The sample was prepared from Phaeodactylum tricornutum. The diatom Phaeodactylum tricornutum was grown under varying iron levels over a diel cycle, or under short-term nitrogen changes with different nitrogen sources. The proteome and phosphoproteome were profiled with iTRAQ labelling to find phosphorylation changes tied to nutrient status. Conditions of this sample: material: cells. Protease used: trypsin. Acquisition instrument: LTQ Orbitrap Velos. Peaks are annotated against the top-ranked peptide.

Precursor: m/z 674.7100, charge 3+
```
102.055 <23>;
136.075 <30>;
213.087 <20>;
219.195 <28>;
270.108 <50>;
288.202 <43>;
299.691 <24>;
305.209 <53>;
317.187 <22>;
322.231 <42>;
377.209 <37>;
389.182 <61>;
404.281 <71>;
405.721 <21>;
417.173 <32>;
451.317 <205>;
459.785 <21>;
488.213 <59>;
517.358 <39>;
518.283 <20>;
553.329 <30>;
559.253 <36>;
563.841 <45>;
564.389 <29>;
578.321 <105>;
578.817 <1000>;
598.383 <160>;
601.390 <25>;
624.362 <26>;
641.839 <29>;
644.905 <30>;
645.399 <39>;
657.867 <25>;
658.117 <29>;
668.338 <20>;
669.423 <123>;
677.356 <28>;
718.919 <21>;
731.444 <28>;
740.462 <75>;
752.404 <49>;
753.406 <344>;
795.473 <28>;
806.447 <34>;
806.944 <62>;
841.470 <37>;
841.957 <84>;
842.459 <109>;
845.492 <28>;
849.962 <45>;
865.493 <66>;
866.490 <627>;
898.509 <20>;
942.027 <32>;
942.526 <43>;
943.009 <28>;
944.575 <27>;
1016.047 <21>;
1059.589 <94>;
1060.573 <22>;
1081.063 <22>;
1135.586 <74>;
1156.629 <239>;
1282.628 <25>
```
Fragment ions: y8^2 at 578.817; b5 at 866.490; b4 at 753.406; y8 at 1156.629; y1 at 451.317; y2 at 598.383; y3 at 669.423; y7 at 1059.589; y4 at 740.462; b8 at 1135.586; int PN(deam)GFA at 488.213; whole tag at 305.209; int PN(deam)G at 270.108; int PN(deam)GFAA at 559.253; int PN(deam)GF at 417.173; b2 at 553.329; b3 at 624.362; y2^2 at 299.691; Imm-E at 102.055; b7-18 at 1060.573; int PN(deam) at 213.087
Best hit: (itraq8)-TFAEIPN(deam)GFAAFK(itraq8)
ID confidence: 95%
Modifications: an iTRAQ 8-plex tag on the N-terminus, deamidation on N7 and an iTRAQ 8-plex tag on K13 | Calculated monoisotopic mass: 2021.1083 Da